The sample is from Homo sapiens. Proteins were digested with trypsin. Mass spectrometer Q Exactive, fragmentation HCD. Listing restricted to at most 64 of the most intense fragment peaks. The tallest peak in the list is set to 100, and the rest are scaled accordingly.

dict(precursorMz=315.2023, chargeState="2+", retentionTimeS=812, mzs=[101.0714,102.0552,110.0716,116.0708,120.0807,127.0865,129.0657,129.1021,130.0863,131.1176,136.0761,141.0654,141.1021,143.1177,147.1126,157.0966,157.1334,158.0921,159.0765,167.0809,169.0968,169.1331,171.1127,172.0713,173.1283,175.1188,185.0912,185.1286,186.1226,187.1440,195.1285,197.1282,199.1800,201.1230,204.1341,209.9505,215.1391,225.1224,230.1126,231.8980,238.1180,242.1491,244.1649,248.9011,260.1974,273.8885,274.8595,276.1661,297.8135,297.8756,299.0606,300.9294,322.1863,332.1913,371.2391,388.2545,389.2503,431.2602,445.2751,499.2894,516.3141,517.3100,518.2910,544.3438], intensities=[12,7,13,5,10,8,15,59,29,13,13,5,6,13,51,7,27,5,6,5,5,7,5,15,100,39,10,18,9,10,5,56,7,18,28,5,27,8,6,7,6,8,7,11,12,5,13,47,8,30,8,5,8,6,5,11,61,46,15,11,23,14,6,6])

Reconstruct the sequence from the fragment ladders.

Precursor m/z 315.2023, charge 2+, neutral mass 628.390 Da.

y series from the C-terminal end, starting value H2O + H+ (19.018):
y1 147.1126: +128.0948 = K
y2 204.1341: +57.0215 = G
y4 388.2545: +184.1204 = possibly A + L/I (order not shown)
y5 445.2751: +57.0206 = G
y6 516.3141: +71.0390 = A
Intact peptide (MH+) less the final y ion: 113.08 = L/I

Starting from a proton (1.007), the b series reads from the N-terminus:
b2 185.1286: +184.1213 = possibly A + L/I (order not shown)
b3 242.1491: +57.0205 = G

So far the sequence reads LAG{184.1204}GK, with masses in place of the unread parts. L = Leu or Ile.

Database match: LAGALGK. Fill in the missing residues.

AL accounts for the 184.1204 gap (calc. 184.121).
The whole peptide comes to 628.391 Da, against 628.390 measured.

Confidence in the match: 95%
Matched peaks: y1 (147.1126), y2 (204.1341), y4 (388.2545), y5 (445.2751), y6 (516.3141), b2 (185.1286), b3 (242.1491), y1-18 (129.1021), y1-17 (130.0863), y2-18 (186.1226), y6-17 (499.2894), a2 (157.1334)